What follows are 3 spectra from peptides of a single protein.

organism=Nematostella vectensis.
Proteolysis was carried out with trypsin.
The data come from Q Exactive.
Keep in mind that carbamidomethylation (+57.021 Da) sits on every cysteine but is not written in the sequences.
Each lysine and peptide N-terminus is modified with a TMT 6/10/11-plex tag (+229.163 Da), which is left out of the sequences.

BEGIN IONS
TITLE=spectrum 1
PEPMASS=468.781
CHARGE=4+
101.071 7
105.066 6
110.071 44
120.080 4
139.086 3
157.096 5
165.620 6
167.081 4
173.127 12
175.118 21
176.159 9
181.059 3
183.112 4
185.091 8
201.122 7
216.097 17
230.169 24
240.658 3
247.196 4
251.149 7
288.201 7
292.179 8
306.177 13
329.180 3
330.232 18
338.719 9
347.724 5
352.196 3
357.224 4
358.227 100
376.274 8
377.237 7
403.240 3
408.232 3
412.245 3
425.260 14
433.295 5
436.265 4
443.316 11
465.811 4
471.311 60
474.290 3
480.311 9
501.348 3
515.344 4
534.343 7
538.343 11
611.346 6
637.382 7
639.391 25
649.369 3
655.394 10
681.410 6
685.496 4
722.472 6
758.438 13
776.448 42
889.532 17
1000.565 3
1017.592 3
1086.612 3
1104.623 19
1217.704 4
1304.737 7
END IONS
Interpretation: QLPSLSQLHTLHLR
Confidence: 99%
Alternative assignments: none found
Fragment assignments: 358.227 = b1+; 471.311 = b2+; 110.071 = imm H; 776.448 = y6+; 639.391 = y5+; 230.169 = cleaved tag; 175.118 = y1+; 1104.623 = y9+; 330.232 = a1+; 216.097 = int SQ; 889.532 = y7+; 425.260 = y3+; 758.438 = y6-H2O+; 173.127 = int SL-CO; 538.343 = y4+; 443.316 = a2+; 655.394 = b4+; 185.091 = int PS; 251.149 = int LH; 201.122 = int SL; 101.071 = imm Q; 288.201 = y2+; 637.382 = b4-H2O+; 1304.737 = y11+; 157.096 = int PS-CO; 167.081 = int PS-H2O; 1217.704 = y10+; 183.112 = int SL-H2O; 436.265 = y7-H2O++; 1000.565 = y8-NH3+; 329.180 = int LSQ; 352.196 = int LHT; 408.232 = y3-NH3+; 1017.592 = y8+; 1086.612 = y9-H2O+

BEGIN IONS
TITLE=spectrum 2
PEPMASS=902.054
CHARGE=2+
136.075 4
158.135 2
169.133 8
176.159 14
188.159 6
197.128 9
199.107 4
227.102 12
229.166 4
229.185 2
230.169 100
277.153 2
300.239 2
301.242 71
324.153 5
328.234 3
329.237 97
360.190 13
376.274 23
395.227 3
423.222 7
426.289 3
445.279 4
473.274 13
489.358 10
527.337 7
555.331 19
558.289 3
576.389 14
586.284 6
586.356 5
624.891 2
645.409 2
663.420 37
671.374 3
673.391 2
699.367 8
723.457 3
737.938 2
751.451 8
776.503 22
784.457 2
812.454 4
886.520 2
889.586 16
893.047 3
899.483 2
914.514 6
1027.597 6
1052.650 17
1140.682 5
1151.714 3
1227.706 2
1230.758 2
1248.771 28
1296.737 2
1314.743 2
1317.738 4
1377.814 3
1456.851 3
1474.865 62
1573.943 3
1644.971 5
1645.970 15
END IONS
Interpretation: VPEPVYLISSLK
Confidence: 99%
Alternative assignments: none found
Fragment assignments: 230.169 = cleaved tag; 329.237 = b1+; 301.242 = a1+; 1474.865 = y11+; 663.420 = y4+; 1248.771 = y9+; 376.274 = y1+; 776.503 = y5+; 555.331 = b3+; 1052.650 = y7+; 889.586 = y6+; 576.389 = y3+; 360.190 = int PVY; 473.274 = int PVYL; 227.102 = int PE; 489.358 = y2+; 197.128 = int PV; 751.451 = b5+; 699.367 = int PEPVYL; 169.133 = int PV-CO; 527.337 = a3+; 423.222 = int PEPV; 1027.597 = b7+; 914.514 = b6+; 586.284 = int PEPVY; 324.153 = int PEP; 1140.682 = b8+; 586.356 = int PVYLI; 199.107 = int PE-CO; 136.075 = imm Y; 1456.851 = y11-H2O+; 723.457 = a5+; 1377.814 = y10+; 426.289 = b2+; 1151.714 = y8+; 893.047 = p-H2O++; 1296.737 = b10-H2O+; 624.891 = y9++; 1314.743 = b10+; 673.391 = int PVYLIS; 737.938 = y11++; 1227.706 = b9+; 277.153 = int YL; 886.520 = a6+; 1230.758 = y9-H2O+; 645.409 = y4-H2O+

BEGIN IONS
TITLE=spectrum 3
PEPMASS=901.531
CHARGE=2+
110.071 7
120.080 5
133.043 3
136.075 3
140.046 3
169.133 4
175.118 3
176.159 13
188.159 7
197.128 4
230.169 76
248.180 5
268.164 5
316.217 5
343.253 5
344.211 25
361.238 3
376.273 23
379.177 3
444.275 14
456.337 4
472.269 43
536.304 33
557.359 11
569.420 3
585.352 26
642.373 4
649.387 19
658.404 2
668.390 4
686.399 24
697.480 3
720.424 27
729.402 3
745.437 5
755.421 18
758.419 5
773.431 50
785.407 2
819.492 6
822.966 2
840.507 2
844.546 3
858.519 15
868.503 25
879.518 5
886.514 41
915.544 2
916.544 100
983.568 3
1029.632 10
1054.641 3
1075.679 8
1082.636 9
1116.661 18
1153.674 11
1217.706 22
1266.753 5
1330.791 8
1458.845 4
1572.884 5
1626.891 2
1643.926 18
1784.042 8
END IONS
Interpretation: NQLTSLPVALCK
Confidence: 99%
Alternative assignments: none found
Fragment assignments: 916.544 = y6+; 230.169 = cleaved tag; 773.431 = b5+; 472.269 = b2+; 886.514 = b6+; 536.304 = y2+; 720.424 = y4+; 585.352 = b3+; 344.211 = b1+; 868.503 = b6-H2O+; 686.399 = b4+; 376.273 = y1+; 1217.706 = y9+; 649.387 = y3+; 1116.661 = y8+; 755.421 = b5-H2O+; 858.519 = a6+; 444.275 = a2+; 1153.674 = b9+; 557.359 = a3+; 1029.632 = y7+; 1082.636 = b8+; 1330.791 = y10+; 819.492 = y5+; 745.437 = a5+; 268.164 = int PVA; 316.217 = a1+; 1266.753 = b10+; 197.128 = int PV; 169.133 = int PV-CO; 1458.845 = y11+; 668.390 = b4-H2O+; 983.568 = b7+; 133.043 = imm C(cam); 1054.641 = a8+; 658.404 = a4+

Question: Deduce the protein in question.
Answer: Gelsolin-like domain-containing protein (NEMVEDRAFT_v1g192951, A7SS67).

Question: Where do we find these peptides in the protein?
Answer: QLPSLSQLHTLHLR (162-175), VPEPVYLISSLK (207-218), NQLTSLPVALCK (248-259).

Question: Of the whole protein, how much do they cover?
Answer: Coverage by residue: 38 of 899 (4%).